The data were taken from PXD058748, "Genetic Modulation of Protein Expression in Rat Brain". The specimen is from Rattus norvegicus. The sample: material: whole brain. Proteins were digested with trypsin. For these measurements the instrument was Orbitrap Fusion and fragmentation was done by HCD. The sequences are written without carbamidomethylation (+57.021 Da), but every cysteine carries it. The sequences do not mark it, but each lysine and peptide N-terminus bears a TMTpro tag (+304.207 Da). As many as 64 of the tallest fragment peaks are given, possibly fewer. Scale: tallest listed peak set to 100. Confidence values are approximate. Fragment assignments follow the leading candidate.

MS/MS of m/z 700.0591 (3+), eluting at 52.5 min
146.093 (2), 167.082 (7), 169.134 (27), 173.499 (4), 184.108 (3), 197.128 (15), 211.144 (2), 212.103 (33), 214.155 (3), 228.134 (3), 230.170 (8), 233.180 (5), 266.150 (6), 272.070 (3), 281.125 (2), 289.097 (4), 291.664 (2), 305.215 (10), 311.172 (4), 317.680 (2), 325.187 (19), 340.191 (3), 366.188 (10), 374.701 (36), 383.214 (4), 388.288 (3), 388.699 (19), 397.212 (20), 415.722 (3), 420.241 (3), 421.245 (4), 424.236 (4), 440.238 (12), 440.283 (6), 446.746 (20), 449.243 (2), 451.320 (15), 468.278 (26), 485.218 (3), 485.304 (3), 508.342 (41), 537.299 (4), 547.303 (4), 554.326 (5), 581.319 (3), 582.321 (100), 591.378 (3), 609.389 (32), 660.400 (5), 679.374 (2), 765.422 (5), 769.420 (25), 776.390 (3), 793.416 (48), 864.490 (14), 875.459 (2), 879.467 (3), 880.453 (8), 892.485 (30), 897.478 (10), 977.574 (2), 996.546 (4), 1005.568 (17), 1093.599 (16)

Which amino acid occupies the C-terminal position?
Lysine (K).

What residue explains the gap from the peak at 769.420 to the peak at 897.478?
Gap of 128.058 observed, consistent with residue mass 128.059 for glutamine (Q).

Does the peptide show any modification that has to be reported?
Nope.

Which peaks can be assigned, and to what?
451.320: y_1 +K, 508.342: y_2 +G, 609.389: y_3 +T, 769.420: y_4 +C, 897.478: y_5 +Q, 449.243: y_5^2, 996.546: y_6 +V, 1093.599: y_7 +P, 547.303: y_7^2, 468.278: b_1 +Y, 582.321: b_2 +N, 679.374: b_3 +P, 793.416: b_4 +N, 892.485: b_5 +V, 1005.568: b_6 +L, 591.378: y_3-H2O, 879.467: y_5-H2O, 880.453: y_5-NH3, 440.238: y_5-H2O^2, 776.390: b_4-NH3, 875.459: b_5-NH3, 440.283: a_1, 554.326: a_2, 765.422: a_4, 864.490: a_5, 977.574: a_6, 169.134: PV-CO internal, 184.108: NP-CO internal, 197.128: PV internal, 211.144: LP internal, 212.103: NP internal, 228.134: VQ internal, 289.097: QC internal, 311.172: PNV internal, 325.187: PVQ internal, 485.218: PVQC internal, 305.215: intact tag

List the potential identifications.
{"YNPNVLPVQCTGK": "99%"}

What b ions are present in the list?
b1, b2, b3, b4, b5 and b6.

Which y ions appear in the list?
y1, y2, y3, y4, y5, y6 and y7.